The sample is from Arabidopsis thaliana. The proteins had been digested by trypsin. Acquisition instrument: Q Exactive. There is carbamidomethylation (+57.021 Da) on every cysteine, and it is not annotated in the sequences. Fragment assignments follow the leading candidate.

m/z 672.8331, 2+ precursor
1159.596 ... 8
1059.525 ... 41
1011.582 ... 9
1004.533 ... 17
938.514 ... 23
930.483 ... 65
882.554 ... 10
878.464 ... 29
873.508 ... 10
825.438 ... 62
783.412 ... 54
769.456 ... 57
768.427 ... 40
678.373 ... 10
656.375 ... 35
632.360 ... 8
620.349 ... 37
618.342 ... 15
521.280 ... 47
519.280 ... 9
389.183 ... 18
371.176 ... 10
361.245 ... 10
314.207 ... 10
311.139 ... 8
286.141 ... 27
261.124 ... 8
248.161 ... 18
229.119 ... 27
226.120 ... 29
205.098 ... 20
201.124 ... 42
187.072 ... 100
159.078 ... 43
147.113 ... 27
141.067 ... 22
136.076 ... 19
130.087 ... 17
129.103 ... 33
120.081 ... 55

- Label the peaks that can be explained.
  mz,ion
147.113,y1+ +K
361.245,y3+ +TL
521.280,y4+ +C
620.349,y5+ +V
783.412,y6+ +Y
930.483,y7+ +F
1059.525,y8+ +E
187.072,b2+ +GE
286.141,b3+ +V
129.103,y1-H2O+
130.087,y1-NH3+
159.078,a2+
201.124,int(EV-CO)
229.119,int(EV)
311.139,int(FY)
120.081,immonium F
136.076,immonium Y

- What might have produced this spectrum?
  GEVEFYVCTLK - 99%

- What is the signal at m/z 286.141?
  You are looking at b3+ at m/z 286.141, which corresponds to the first 3 residues (GEV), charge 1+.

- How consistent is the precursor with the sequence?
  The theoretical m/z is 672.8288, which gives an error of +6.3 ppm.

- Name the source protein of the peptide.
  Glycine--tRNA ligase, mitochondrial 1 (At1g29880, O23627), residues 535 to 545; number of other genes with the same peptide: 3.

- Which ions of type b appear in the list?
  b2 and b3.